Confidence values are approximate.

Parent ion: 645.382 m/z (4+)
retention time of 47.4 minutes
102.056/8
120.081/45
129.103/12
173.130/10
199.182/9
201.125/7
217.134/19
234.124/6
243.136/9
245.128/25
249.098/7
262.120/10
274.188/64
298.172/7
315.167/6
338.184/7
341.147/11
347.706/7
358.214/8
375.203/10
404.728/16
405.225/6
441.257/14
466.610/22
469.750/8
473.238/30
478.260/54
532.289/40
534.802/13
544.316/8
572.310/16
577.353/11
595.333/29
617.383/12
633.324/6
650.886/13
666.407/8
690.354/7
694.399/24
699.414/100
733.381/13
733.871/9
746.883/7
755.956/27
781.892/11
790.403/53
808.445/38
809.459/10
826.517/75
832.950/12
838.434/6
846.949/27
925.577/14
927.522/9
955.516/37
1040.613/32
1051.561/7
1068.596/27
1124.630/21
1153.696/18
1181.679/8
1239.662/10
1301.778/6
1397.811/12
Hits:
- GRLNPGVNFIIPFIDVPIKVDVR: 99%
Matched intensity: 71% | Cleavages seen: 13 of 22 | Protein: Band 7 protein:Stomatin (MMP1036, Q6LYF5) | Protein's organism: Methanococcus maripaludis | Measured neutral mass: 2577.499 Da
Fragment assignments:
- 699.41: y12++
- 826.52: y7
- 274.19: y2
- 478.26: b9++
- 120.08: imm(F)
- 808.45: b8
- 955.52: b9
- 1040.61: y9
- 473.24: internal PFID
- 595.33: b6
- 1068.60: b10
- 755.96: y13++
- 245.13: internal PF
- 694.40: b7
- 466.61: y12+++
- 217.13: internal PF-CO
- 1153.70: y10
- 404.73: b8++
- 572.31: internal PFIDV
- 441.26: b4
- 925.58: y8
- 650.89: y11++
- 534.80: b10++
- 1397.81: y12
- 577.35: y10++
- 375.20: internal NFI
- 262.12: internal NF
- 927.52: a9
- 469.75: b9-NH3++
- 1181.68: b11
- 358.21: internal IPF
- 666.41: a7
- 298.17: b6++
- 347.71: b7++
- 234.12: internal NF-CO

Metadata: The study's record names Nitratidesulfovibrio vulgaris str. Hildenborough and Methanococcus maripaludis S2. Conditions of this sample: treatment: monoculture; material: whole cells; medium: CCMA medium, anaerobic, 37 °C; time: stationary phase. The sample was digested using trypsin. Fragmentation: HCD; instrument: Orbitrap Exploris 480.